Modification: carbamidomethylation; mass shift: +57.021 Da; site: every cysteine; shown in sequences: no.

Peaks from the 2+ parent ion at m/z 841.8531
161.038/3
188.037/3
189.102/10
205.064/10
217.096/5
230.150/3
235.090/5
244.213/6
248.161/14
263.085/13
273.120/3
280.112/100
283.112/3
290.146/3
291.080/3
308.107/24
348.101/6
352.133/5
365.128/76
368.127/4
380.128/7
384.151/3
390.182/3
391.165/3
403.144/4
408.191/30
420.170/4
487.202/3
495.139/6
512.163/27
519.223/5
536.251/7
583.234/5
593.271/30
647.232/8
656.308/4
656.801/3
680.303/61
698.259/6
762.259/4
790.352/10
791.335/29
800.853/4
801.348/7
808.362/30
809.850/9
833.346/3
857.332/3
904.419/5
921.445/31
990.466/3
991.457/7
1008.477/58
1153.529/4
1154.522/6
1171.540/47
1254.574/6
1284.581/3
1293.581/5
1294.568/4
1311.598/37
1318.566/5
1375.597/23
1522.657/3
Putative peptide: CFGM(+15.99)YSLQSGQCTK
Reliability: 99%
PTMs: oxidation on M4
Elemental formula: C69H107N19O24S3
Mass error: +1.1 ppm
Backbone bonds with an ion: 12 of 13
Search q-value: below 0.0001
Observed mass: 1681.692 Da
Ions assigned:
205.064: internal GM(+15.99)
230.150: y2-H2O
248.161: y2
273.120: internal QSG
280.112: a2
308.107: b2
352.133: internal FGM(+15.99)
365.128: b3
368.127: internal GM(+15.99)Y
390.182: y3-H2O
391.165: y3-NH3
408.191: y3
512.163: b4
519.223: y4-NH3
536.251: y4
593.271: y5
680.303: y6
698.259: b6-CH4SO
762.259: b6
790.352: y7-H2O
791.335: y7-NH3
808.362: y7
809.850: precursor-CH4SO++
833.346: precursor-NH3++
857.332: b7-H2O
904.419: y8-NH3
921.445: y8
990.466: y9-H2O
991.457: y9-NH3
1008.477: y9
1153.529: y10-H2O
1154.522: y10-NH3
1171.540: y10
1254.574: y11-CH4SO
1311.598: y12-CH4SO
1318.566: y11
1375.597: y12
1522.657: y13

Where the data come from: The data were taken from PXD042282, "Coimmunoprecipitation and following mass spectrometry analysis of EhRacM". Sampled organism(s): Entamoeba histolytica HM-1:IMSS. Experimental condition: strain: HM-1:IMSS; material: trophozoites; genotype: HA-EhRacM overexpression; treatment: DSP crosslinking; medium: BIS medium; extract: anti-HA co-immunoprecipitation eluate. The sample was digested using trypsin. MS used: Orbitrap Fusion Lumos.